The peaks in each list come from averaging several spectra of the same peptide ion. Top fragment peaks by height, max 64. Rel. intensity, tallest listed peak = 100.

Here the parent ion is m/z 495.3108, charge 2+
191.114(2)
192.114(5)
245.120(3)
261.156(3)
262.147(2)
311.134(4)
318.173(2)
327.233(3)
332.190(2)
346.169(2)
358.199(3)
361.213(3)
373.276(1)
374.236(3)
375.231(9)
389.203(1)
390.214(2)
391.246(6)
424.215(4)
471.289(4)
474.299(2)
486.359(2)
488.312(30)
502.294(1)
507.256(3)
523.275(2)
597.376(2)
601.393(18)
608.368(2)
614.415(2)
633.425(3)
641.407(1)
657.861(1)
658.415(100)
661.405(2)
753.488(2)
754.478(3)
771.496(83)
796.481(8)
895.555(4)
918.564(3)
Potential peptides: {"AFLGLLLSR": "99%"}
Modifications: none | Bond coverage: 7 of 8 | Order not shown by the fragments: S8-R9
Ions assigned: 658.415 y6, 771.496 y7, 488.312 y4, 601.393 y5, 375.231 y3, 471.289 y4-NH3, 358.199 y3-NH3, 261.156 int. FL, 245.120 y2-NH3, 918.564 y8, 754.478 y7-NH3, 753.488 y7-H2O, 332.190 b3, 474.299 a5, 262.147 y2, 191.114 a2, 318.173 int. FLG, 502.294 b5

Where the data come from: Sample source (organism): Zea mays. Fragmentation mode: CID.